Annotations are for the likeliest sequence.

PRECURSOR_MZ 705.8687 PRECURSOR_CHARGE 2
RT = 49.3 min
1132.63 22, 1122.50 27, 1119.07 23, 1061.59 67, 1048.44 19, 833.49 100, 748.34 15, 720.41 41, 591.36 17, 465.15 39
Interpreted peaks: y5 at 591.36, y9 at 1061.59, y10 +A at 1132.63
Match: DYADILEFLVGR (strong)
Modified residues: none; Calculated mass: 1409.7191 Da; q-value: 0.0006; Order not fixed by the main ion series: D1-Y2, D4-E7, F8-R12

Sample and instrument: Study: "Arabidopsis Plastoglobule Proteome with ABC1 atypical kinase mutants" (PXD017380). Organism(s): Arabidopsis thaliana. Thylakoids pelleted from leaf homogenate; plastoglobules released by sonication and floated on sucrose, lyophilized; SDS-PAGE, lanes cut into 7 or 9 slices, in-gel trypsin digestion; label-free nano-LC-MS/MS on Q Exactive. Recorded for this sample: strain: Col-0; time: 2.5 weeks growth; medium: soil, 16 hour photoperiod. Digestion: trypsin. MS instrument: Q Exactive.